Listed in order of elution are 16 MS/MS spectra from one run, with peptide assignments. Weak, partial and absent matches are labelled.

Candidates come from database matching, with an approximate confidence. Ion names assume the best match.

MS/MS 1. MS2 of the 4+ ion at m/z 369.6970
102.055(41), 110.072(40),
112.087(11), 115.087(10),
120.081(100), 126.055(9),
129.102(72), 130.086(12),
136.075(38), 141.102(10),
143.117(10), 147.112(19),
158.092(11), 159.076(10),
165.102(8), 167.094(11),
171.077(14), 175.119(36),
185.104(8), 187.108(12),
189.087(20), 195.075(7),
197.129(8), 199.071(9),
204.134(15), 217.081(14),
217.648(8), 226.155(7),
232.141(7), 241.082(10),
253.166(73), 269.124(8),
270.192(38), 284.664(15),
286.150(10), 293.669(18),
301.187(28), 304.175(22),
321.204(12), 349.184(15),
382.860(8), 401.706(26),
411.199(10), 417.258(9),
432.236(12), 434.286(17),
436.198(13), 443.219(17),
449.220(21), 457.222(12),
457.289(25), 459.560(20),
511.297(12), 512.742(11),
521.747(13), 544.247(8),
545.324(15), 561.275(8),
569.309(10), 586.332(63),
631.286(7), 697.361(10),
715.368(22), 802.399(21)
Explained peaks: none
Peptide candidates: unknown
Neutral mass: 1474.759 Da

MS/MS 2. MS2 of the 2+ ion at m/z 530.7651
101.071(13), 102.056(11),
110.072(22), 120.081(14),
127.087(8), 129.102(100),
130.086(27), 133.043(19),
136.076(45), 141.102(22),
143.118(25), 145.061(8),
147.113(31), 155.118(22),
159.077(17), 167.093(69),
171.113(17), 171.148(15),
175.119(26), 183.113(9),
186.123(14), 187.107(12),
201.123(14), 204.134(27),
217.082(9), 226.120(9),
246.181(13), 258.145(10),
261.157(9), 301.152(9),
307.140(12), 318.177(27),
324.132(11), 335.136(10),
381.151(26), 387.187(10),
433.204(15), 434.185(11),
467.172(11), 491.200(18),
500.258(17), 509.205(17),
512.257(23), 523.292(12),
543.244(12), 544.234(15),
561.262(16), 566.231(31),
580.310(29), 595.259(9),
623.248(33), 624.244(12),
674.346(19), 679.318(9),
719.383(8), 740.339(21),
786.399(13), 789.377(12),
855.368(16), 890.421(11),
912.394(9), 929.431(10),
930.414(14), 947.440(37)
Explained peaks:
- 147.113: y1+ +K
- 261.157: y2+ +N
- 433.204: y3+ +D[Carbamidomethyl]
- 561.262: y4+ +Q
- 674.346: y5+ +I
- 789.377: y6+ +D
- 890.421: y7+ +T
- 947.440: y8+ +G
- 171.113: b2+ +IG
- 387.187: b4+ +TD
- 129.102: y1-H2O+
- 130.086: y1-NH3+
- 544.234: y4-NH3+
- 929.431: y8-H2O+
- 930.414: y8-NH3+
- 143.118: a2+
- 101.071: imm. Q
Peptide candidates: {"IGTDIQD[Carbamidomethyl]NK": "35%", "IGTDIQDNK[Carbamidomethyl]": "25%"}
Localization is not certain.
Neutral mass: 1059.516 Da

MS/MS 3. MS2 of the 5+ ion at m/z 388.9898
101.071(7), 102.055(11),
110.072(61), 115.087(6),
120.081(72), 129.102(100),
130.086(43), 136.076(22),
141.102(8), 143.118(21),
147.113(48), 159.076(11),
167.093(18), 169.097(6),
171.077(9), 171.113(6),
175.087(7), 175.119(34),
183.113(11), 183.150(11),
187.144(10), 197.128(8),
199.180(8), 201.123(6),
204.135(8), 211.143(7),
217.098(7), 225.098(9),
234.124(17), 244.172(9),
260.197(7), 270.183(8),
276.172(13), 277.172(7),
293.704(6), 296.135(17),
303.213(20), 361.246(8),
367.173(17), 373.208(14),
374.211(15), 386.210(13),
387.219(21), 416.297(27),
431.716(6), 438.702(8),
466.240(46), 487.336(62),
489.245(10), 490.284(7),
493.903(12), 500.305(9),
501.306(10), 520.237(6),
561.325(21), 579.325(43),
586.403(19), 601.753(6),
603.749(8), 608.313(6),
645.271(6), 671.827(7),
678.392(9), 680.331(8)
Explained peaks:
- 147.113: y1+ +K
- 260.197: y2+ +I
- 361.246: y3+ +T
- 490.284: y4+ +E
- 561.325: y5+ +A
- 171.113: b1+ +[Carbamidomethyl]-L
- 129.102: y1-H2O+
- 130.086: y1-NH3+
- 143.118: a1+
- 296.135: int(HGT)
- 102.055: imm. E
- 110.072: imm. H
- 120.081: imm. F
- 136.076: imm. Y
Peptide candidates: {"[Carbamidomethyl]-LNFSHGTHEYHAETIK": "25%", "LNFSHGTHEYH[Carbamidomethyl]AETIK": "5%"}
Localization is not certain.
Neutral mass: 1939.913 Da

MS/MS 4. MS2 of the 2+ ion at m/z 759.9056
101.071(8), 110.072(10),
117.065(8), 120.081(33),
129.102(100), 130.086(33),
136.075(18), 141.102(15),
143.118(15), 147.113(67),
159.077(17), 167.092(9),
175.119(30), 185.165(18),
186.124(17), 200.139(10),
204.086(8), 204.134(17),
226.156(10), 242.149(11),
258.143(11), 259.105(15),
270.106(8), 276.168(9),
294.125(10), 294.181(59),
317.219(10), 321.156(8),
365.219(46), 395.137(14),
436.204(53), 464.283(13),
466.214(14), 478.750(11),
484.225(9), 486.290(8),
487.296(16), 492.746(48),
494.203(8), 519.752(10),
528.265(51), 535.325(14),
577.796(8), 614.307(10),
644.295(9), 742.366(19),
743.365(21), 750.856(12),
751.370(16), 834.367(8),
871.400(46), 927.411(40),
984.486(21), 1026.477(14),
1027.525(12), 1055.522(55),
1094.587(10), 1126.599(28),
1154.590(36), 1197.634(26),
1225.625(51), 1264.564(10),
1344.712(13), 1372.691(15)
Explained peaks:
- 147.113: y1+ +K
- 294.181: y2+ +F
- 365.219: y3+ +A
- 464.283: y4+ +V
- 535.325: y5+ +A
- 259.105: b2+ +[Carbamidomethyl]-SN
- 614.307: b5+ +AQR
- 742.366: b6+ +Q
- 871.400: b7+ +E
- 436.204: b7++
- 984.486: b8+ +I
- 492.746: b8++
- 1055.522: b9+ +A
- 528.265: b9++
- 1154.590: b10+ +V
- 577.796: b10++
- 1225.625: b11+ +A
- 1372.691: b12+ +F
- 129.102: y1-H2O+
- 130.086: y1-NH3+
- 276.168: y2-H2O+
- 519.752: b9-NH3++
- 117.065: a1+
- 1027.525: a9+
- 1126.599: a10+
- 1197.634: a11+
- 242.149: int(AVA)
- 101.071: imm. Q
- 120.081: imm. F
Peptide candidates: {"[Carbamidomethyl]-SNAQRQEIAVAFK": "60%"}
Neutral mass: 1517.797 Da

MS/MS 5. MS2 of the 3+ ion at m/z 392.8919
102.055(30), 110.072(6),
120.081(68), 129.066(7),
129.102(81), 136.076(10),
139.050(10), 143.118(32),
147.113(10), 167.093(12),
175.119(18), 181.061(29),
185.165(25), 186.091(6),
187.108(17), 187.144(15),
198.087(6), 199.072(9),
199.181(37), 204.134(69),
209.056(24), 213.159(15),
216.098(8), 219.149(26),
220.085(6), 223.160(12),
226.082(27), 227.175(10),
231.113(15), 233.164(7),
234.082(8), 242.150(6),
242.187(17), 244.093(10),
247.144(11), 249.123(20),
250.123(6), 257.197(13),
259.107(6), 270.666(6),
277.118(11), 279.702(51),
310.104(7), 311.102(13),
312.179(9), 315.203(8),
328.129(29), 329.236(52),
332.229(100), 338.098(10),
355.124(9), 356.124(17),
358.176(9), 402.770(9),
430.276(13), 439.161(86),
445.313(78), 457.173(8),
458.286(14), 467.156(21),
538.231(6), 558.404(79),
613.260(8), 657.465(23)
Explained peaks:
- 204.134: y1+ +K[Carbamidomethyl]
- 332.229: y2+ +K
- 445.313: y3+ +I
- 223.160: y3++
- 279.702: y4++ +L
- 657.465: y5+ +V
- 329.236: y5++
- 402.770: y6++ +F
- 244.093: b2+ +EN
- 187.108: y1-NH3+
- 315.203: y2-NH3+
- 458.286: y7-H2O++
- 226.082: b2-H2O+
- 355.124: b3-H2O+
- 102.055: a1+
- 216.098: a2+
- 185.165: int(VL-CO)
- 199.181: int(LI-CO)
- 213.159: int(VL)
- 219.149: int(FV-CO)
- 227.175: int(LI)
- 242.187: int(IK)
- 247.144: int(FV)
- 249.123: int(EF-CO)
- 259.107: int(EF-H2O)
- 277.118: int(EF)
- 120.081: imm. F
Peptide candidates: {"ENEFVLIKK[Carbamidomethyl]": "60%", "ENEFVLIK[Carbamidomethyl]K": "15%"}
Localization is not certain.
Neutral mass: 1175.654 Da

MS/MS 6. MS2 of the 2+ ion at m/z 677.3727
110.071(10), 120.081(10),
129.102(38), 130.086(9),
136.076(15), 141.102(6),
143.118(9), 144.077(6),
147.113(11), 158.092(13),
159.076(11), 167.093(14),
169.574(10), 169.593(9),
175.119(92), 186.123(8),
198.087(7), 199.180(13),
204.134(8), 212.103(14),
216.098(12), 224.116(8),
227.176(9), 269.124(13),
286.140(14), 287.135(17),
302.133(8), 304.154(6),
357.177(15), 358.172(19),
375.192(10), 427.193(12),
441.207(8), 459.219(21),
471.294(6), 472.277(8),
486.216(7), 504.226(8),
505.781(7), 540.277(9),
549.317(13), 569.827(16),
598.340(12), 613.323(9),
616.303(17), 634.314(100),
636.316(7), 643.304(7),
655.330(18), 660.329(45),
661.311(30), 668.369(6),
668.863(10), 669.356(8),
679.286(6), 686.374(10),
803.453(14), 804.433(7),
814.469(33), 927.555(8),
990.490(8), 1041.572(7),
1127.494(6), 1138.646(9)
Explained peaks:
- 147.113: y1+ +K
- 814.469: y7+
- 927.555: y8+ +L
- 1138.646: y10+ +PN
- 569.827: y10++
- 598.340: y11++ +G
- 159.076: b1+ +[Carbamidomethyl]-T
- 216.098: b2+ +G
- 427.193: b4+ +PN
- 540.277: b5+ +L
- 129.102: y1-H2O+
- 130.086: y1-NH3+
- 198.087: b2-H2O+
- 668.369: prec-H2O++
- 668.863: prec-NH3++
- 110.071: imm. H
- 120.081: imm. F
Peptide candidates: {"[Carbamidomethyl]-TGPNLHGLFGRK": "40%"}
Neutral mass: 1352.731 Da

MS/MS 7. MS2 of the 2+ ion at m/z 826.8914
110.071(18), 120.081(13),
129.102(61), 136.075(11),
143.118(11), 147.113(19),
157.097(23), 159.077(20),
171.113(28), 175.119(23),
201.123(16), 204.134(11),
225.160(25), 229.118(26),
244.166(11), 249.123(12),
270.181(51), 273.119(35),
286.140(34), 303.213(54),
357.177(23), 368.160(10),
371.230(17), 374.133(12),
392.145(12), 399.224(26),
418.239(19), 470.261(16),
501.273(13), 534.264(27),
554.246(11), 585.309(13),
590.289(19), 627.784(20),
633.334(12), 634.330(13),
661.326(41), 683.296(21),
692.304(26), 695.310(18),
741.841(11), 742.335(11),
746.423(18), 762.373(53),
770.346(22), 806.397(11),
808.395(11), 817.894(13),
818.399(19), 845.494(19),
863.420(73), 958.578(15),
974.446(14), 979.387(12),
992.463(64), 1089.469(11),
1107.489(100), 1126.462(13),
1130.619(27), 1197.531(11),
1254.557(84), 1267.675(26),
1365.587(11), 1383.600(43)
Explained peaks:
- 147.113: y1+ +K
- 303.213: y2+ +R
- 418.239: y3+ +D
- 590.289: y4+ +D[Carbamidomethyl]
- 762.373: y6+ +TA
- 863.420: y7+ +T
- 1107.489: y9+ +DE
- 554.246: y9++
- 1254.557: y10+ +F
- 627.784: y10++
- 1383.600: y11+ +E
- 692.304: y11++
- 741.841: y12++ +V
- 770.346: y13++ +G
- 171.113: b2+ +LG
- 270.181: b3+ +V
- 399.224: b4+ +E
- 992.463: b9+
- 129.102: y1-H2O+
- 1365.587: y11-H2O+
- 683.296: y11-H2O++
- 974.446: b9-H2O+
- 143.118: a2+
- 371.230: a4+
- 157.097: int(GV)
- 201.123: int(VE-CO)
- 229.118: int(VE)
- 286.140: int(GVE)
- 374.133: int(EFD-H2O)
- 392.145: int(EFD)
- 120.081: imm. F
Peptide candidates: {"LGVEFDETTAD[Carbamidomethyl]DRK": "75%"}
Neutral mass: 1651.768 Da

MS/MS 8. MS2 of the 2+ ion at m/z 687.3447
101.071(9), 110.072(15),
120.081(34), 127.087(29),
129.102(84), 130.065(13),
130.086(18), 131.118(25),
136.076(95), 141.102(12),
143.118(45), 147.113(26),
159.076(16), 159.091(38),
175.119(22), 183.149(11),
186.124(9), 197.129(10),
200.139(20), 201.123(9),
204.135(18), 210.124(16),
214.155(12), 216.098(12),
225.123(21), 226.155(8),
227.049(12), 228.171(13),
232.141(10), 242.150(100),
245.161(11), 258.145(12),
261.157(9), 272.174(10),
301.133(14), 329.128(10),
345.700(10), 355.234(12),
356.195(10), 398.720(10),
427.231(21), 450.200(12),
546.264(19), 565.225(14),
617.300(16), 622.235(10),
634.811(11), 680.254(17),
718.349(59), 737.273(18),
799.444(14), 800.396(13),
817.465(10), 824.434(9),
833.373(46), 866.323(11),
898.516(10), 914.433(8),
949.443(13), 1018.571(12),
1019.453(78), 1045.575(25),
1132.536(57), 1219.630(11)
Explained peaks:
- 175.119: y1+ +R
- 546.264: y4+ +GQE[Carbamidomethyl]
- 617.300: y5+ +A
- 718.349: y6+ +T
- 833.373: y7+ +D
- 1019.453: y8+ +W
- 1132.536: y9+ +I
- 242.150: b2+ +LQ
- 355.234: b3+ +I
- 225.123: b2-NH3+
- 214.155: a2+
- 101.071: imm. Q
- 159.091: imm. W
Peptide candidates: {"LQIWDTAGQE[Carbamidomethyl]R": "65%"}
Neutral mass: 1372.675 Da

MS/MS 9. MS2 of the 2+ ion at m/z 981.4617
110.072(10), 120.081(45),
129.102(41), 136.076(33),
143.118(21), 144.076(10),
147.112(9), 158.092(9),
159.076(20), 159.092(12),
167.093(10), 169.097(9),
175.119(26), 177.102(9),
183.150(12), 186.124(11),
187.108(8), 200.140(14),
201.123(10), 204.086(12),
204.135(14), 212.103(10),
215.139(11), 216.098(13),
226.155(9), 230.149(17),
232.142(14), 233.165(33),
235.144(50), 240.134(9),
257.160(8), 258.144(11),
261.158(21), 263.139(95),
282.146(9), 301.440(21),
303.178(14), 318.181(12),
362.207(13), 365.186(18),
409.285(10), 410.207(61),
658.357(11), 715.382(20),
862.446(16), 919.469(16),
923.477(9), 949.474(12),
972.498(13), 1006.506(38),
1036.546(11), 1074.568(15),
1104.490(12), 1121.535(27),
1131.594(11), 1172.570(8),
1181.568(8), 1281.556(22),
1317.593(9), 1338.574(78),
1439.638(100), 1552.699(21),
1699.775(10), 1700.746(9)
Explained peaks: none
Peptide candidates: no peptide assigned
Neutral mass: 1960.909 Da

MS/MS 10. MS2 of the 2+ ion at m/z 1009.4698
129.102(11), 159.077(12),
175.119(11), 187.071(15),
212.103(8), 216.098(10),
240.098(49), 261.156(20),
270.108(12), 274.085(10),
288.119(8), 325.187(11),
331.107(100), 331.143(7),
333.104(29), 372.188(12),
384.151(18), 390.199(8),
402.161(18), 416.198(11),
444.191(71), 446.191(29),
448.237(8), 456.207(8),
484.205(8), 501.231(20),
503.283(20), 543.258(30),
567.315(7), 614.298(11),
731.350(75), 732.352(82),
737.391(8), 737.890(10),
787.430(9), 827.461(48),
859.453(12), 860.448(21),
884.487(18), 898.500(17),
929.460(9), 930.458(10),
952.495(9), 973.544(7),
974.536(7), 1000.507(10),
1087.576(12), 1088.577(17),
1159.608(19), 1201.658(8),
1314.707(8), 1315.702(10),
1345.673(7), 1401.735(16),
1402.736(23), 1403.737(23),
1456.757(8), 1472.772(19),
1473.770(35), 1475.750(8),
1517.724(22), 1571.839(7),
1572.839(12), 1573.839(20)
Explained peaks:
- 261.156: y2+ +NK
- 390.199: y3+ +E
- 503.283: y4+ +L
- 827.461: y7+ +PNI
- 898.500: y8+ +A
- 1159.608: y11+ +GGF
- 1345.673: y12+ +E[Carbamidomethyl]
- 1517.724: y14+ +GD
- 187.071: b2+ +DA
- 288.119: b3+ +T
- 402.161: b4+ +N
- 501.231: b5+ +V
- 129.102: y1-H2O+
- 372.188: y3-H2O+
- 270.108: b3-H2O+
- 384.151: b4-H2O+
- 484.205: b5-NH3+
- 159.077: a2+
- 325.187: int(PNI)
- 567.315: int(PNILE)
Peptide candidates: {"DATNVGDE[Carbamidomethyl]GGFAPNILENK": "70%"}
Neutral mass: 2016.925 Da

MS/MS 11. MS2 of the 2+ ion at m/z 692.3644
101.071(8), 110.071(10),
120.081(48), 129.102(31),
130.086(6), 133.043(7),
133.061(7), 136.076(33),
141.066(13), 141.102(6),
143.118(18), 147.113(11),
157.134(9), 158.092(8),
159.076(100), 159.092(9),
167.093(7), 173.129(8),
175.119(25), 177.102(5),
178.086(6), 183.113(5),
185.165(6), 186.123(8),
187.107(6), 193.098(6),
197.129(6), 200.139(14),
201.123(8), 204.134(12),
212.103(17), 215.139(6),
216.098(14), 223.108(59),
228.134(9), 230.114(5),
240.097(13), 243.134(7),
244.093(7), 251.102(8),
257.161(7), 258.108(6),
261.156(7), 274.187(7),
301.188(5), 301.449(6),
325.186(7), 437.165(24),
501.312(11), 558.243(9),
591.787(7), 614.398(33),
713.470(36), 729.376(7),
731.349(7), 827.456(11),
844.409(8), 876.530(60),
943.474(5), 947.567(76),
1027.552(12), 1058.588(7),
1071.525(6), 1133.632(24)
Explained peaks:
- 175.119: y1+ +R
- 274.187: y2+ +V
- 501.312: y4+ +NI
- 614.398: y5+ +L
- 713.470: y6+ +V
- 876.530: y7+ +Y
- 947.567: y8+ +A
- 1133.632: y9+ +E[Carbamidomethyl]
- 251.102: b2+ +SY
- 437.165: b3+ +E[Carbamidomethyl]
- 158.092: y1-NH3+
- 257.161: y2-NH3+
- 223.108: a2+
- 200.139: int(LN-CO)
- 228.134: int(LN)
- 230.114: int(E[Carbamidomethyl]A-CO)
- 240.097: int(E[Carbamidomethyl]A-H2O)
- 258.108: int(E[Carbamidomethyl]A)
- 136.076: imm. Y
Peptide candidates: {"SYE[Carbamidomethyl]AYVLNIVR": "90%"}
Matched intensity: 47%; Cleavages seen: 8 of 10; Neutral mass: 1382.714 Da

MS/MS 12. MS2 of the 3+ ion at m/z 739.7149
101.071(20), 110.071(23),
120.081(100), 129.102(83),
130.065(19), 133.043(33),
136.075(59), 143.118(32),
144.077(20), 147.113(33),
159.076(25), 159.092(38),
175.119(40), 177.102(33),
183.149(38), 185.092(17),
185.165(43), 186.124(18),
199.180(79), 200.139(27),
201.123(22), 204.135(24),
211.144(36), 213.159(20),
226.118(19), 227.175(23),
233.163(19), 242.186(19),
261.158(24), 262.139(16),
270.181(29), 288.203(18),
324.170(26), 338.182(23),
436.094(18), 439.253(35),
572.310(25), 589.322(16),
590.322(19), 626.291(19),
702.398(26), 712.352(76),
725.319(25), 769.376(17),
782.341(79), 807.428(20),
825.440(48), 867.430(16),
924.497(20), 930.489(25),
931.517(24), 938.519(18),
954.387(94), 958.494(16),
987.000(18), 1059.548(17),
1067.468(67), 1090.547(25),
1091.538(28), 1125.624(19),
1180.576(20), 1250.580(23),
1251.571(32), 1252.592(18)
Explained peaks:
- 175.119: y1+ +R
- 338.182: y2+ +Y
- 725.319: y6+
- 782.341: y7+ +G
- 954.387: y8+ +D[Carbamidomethyl]
- 1067.468: y9+ +I
- 213.159: b2+ +LV
- 924.497: b9+
- 185.165: a2+
- 439.253: int(PLLD)
- 136.075: imm. Y
Peptide candidates: {"LVPLLDTGDIIID[Carbamidomethyl]GGNSEYR": "35%"}
Neutral mass: 2216.123 Da

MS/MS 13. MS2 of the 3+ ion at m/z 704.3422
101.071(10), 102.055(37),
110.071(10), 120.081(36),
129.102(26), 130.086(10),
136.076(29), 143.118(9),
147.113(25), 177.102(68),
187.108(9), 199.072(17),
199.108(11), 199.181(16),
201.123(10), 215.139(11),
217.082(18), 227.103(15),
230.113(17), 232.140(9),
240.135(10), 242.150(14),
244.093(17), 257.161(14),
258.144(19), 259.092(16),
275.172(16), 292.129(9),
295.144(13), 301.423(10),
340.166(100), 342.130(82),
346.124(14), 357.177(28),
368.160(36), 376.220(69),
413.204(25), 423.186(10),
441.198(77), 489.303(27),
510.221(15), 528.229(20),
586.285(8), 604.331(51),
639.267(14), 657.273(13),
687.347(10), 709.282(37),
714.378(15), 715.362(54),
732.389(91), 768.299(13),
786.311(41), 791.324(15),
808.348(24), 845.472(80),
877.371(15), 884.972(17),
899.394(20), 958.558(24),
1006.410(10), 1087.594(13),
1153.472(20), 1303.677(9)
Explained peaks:
- 147.113: y1+ +K
- 275.172: y2+ +Q
- 376.220: y3+ +T
- 489.303: y4+ +I
- 604.331: y5+ +D
- 732.389: y6+ +Q
- 845.472: y7+ +I
- 958.558: y8+ +L
- 1087.594: y9+ +E
- 1303.677: y11+ +SE
- 368.160: b2+ +[Carbamidomethyl]-FY
- 709.282: b5+ +PED
- 808.348: b6+ +V
- 1153.472: b9+ +SEE
- 129.102: y1-H2O+
- 130.086: y1-NH3+
- 257.161: y2-H2O+
- 258.144: y2-NH3+
- 714.378: y6-H2O+
- 715.362: y6-NH3+
- 877.371: b7-H2O+
- 1006.410: b8-H2O+
- 177.102: a1+
- 340.166: a2+
- 187.108: int(VS)
- 199.072: int(SE-H2O)
- 199.108: int(PE-CO)
- 215.139: int(IT)
- 217.082: int(SE)
- 227.103: int(PE)
- 230.113: int(TQ)
- 242.150: int(IQ)
- 244.093: int(QD)
- 259.092: int(EE)
- 342.130: int(PED)
- 346.124: int(SEE)
- 357.177: int(IQD)
- 441.198: int(PEDV)
- 528.229: int(PEDVS)
- 657.273: int(PEDVSE)
- 101.071: imm. Q
- 102.055: imm. E
- 120.081: imm. F
- 136.076: imm. Y
Peptide candidates: {"[Carbamidomethyl]-FYPEDVSEELIQDITQK": "55%"}
Neutral mass: 2110.005 Da

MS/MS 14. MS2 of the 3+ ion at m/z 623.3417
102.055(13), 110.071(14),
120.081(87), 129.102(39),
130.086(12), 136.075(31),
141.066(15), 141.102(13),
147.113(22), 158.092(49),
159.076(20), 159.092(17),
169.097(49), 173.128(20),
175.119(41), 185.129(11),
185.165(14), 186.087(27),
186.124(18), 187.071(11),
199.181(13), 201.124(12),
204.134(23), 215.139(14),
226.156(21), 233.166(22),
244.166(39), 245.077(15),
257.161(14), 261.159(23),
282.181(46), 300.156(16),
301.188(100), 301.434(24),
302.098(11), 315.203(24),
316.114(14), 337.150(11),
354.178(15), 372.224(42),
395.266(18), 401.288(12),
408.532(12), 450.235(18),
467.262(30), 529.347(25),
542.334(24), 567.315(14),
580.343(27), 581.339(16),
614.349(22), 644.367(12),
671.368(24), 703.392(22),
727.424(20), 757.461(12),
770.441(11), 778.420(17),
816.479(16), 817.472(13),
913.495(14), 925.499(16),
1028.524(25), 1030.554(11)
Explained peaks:
- 147.113: y1+ +K
- 244.166: y2+ +P
- 315.203: y3+ +A
- 614.349: y6+ +DAI
- 913.495: y8+ +E[Carbamidomethyl]L
- 1028.524: y9+ +D
- 186.087: b2+ +NA
- 354.178: b4+ +PA
- 467.262: b5+ +I
- 580.343: b6+ +I
- 727.424: b7+ +F
- 129.102: y1-H2O+
- 130.086: y1-NH3+
- 226.156: y2-H2O+
- 337.150: b4-NH3+
- 450.235: b5-NH3+
- 158.092: a2+
- 282.181: int(PAI)
- 300.156: int(LDA)
- 395.266: int(PAII)
- 542.334: int(PAIIF)
- 120.081: imm. F
Peptide candidates: {"NAPAIIFIDE[Carbamidomethyl]LDAIAPK": "50%", "NAPAIIFIDELD[Carbamidomethyl]AIAPK": "15%", "NAPAIIFID[Carbamidomethyl]ELDAIAPK": "5%"}
Localization is not certain.
Neutral mass: 1867.003 Da

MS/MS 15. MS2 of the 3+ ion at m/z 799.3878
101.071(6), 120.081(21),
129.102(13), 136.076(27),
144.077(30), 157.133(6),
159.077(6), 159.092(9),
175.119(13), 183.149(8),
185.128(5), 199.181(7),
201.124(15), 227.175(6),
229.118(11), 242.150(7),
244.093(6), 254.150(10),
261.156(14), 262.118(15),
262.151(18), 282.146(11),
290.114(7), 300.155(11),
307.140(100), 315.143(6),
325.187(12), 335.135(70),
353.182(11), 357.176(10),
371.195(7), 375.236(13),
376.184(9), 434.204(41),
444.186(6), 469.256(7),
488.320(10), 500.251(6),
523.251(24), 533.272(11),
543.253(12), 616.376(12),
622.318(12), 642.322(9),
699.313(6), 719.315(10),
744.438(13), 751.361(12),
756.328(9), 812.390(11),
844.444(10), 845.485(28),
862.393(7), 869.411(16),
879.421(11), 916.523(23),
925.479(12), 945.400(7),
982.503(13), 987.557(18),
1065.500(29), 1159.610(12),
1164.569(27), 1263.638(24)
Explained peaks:
- 175.119: y1+ +R
- 469.256: y3+ +FF
- 756.328: y5+ +D[Carbamidomethyl]D
- 869.411: y6+ +L
- 982.503: y7+ +L
- 719.315: b6+
- 945.400: b8+ +PE
- 699.313: b12-NH3++
- 812.390: b14-NH3++
- 159.077: a2+
- 120.081: imm. F
Peptide candidates: {"DAFDRNPELENLLLD[Carbamidomethyl]DFFR": "10%", "DAFDRNPELENLLLDD[Carbamidomethyl]FFR": "10%", "[Carbamidomethyl]-DAFDRNPELENLLLDDFFR": "10%", "DAFDRNPELE[Carbamidomethyl]NLLLDDFFR": "5%"}
Localization is not certain.
Neutral mass: 2395.142 Da

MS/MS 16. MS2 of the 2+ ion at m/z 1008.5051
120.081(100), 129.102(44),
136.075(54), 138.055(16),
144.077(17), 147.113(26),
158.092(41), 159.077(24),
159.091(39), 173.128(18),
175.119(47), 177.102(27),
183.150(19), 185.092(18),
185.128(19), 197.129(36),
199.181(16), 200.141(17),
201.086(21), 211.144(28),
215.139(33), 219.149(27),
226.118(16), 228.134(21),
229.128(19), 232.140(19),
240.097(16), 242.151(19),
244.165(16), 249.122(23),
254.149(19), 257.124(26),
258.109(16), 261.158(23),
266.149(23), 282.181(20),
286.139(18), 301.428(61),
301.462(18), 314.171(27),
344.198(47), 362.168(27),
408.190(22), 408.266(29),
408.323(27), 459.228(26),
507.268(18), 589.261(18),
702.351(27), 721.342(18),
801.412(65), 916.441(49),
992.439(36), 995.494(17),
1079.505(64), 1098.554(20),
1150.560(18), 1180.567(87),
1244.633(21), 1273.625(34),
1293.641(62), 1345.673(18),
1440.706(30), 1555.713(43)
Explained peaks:
- 175.119: y1+ +R
- 589.261: y4+ +D[Carbamidomethyl]QN
- 702.351: y5+ +L
- 801.412: y6+ +V
- 916.441: y7+ +D
- 1079.505: y8+ +Y
- 1180.567: y9+ +T
- 1293.641: y10+ +L
- 1440.706: y11+ +F
- 1555.713: y12+ +D
- 215.139: b2+ +LT
- 158.092: y1-NH3+
- 197.129: b2-H2O+
- 344.198: b3-H2O+
- 249.122: int(TF)
- 261.158: int(FL)
- 286.139: int(LD[Carbamidomethyl])
- 362.168: int(FVD)
- 120.081: imm. F
- 136.075: imm. Y
Peptide candidates: {"LTFVDFLTYDVLD[Carbamidomethyl]QNR": "70%"}
Neutral mass: 2014.996 Da

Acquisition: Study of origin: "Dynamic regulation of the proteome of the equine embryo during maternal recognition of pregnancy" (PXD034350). The sample comes from Equus caballus. Embryo samples concentrated on 10K Amicon filters, short SDS-PAGE, in-gel reduction, alkylation, LysC and trypsin digestion; nano-LC on a 50 cm C18 EasySpray column coupled to a Q Exactive HF-X, data-dependent acquisition, MaxQuant analysis. Peptides were produced with trypsin as the protease. Fragmented using HCD.